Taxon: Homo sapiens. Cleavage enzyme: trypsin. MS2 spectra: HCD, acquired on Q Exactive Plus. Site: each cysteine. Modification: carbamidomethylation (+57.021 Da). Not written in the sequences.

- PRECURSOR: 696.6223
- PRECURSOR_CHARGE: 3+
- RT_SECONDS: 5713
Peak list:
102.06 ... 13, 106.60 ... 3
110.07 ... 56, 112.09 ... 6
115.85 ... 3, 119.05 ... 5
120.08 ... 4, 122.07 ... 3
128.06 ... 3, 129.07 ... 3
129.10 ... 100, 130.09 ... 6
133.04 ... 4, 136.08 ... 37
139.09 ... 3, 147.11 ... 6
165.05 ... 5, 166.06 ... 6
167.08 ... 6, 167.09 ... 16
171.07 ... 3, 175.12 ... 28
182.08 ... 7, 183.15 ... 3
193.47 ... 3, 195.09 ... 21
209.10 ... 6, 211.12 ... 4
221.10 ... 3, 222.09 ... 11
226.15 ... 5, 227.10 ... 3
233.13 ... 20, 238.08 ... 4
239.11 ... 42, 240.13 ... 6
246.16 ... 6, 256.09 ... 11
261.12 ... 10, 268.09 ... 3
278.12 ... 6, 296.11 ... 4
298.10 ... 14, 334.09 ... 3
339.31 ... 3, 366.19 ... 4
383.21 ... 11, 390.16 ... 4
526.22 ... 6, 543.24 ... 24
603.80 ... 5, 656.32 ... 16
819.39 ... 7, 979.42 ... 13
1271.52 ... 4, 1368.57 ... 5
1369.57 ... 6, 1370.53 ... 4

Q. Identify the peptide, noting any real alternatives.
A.
1. THS[+79.9663]GEKPYECYICHAR, probability 98%

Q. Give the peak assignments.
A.
175.12	y1
246.16	y2
383.21	y3
543.24	y4
656.32	y5
819.39	y6
979.42	y7
1271.52	y9
1368.57	y10
239.11	b2
366.19	y3-NH3
526.22	y4-NH3
221.10	b2-H2O
211.12	a2
209.10	internal HA
226.15	internal KP
233.13	internal PY-CO
261.12	internal PY
298.10	internal CH
390.16	internal PYE
102.06	immonium E
110.07	immonium H
112.09	immonium R-NH3
133.04	immonium C(cam)
136.08	immonium Y
1369.57	y10 isotope

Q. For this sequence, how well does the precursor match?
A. The error is +2.9 ppm, given a calculated m/z of 696.6203.

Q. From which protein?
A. Transcriptional repressor CTCF (CTCF, P49711), residues 400 to 415.

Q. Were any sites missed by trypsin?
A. Count: 0.